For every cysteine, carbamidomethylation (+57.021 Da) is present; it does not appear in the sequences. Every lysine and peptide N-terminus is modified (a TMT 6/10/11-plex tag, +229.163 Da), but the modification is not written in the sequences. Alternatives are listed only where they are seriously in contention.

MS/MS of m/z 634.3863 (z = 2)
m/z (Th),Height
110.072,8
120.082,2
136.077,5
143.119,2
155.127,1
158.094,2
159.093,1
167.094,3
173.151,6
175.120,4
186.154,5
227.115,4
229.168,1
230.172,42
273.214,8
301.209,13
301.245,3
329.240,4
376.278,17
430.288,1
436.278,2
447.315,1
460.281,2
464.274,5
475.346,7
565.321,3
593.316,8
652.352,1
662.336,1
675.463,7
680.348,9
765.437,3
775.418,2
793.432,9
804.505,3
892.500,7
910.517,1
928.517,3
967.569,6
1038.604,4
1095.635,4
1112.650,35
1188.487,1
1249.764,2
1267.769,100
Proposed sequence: AYESLVK
Chance of being right: 99%
Explained intensity: 72%; Cleavages seen: 6 of 6; Protein match: ABC transporter substrate-binding protein (H16_A1399, Q0KBT6); Species: Cupriavidus necator; Residues the ladder does not order: none
Peak assignments: 376.278 y1+, 475.346 y2+, 675.463 y4+, 804.505 y5+, 967.569 y6+, 301.209 b1+, 464.274 b2+, 593.316 b3+, 680.348 b4+, 793.432 b5+, 892.500 b6+, 662.336 b4-H2O+, 775.418 b5-H2O+, 273.214 a1+, 436.278 a2+, 565.321 a3+, 652.352 a4+, 765.437 a5+, 1267.769 parent+, 136.077 immonium Y, 230.172 cleaved tag

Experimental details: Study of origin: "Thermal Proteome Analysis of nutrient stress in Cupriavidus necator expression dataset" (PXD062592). The sample originates from Cupriavidus necator H16. The protease here was trypsin. Tandem mass spectra were obtained on Q Exactive. The peak lists were processed by MaxQuant, which moves fragments of known charge to their 1+ m/z.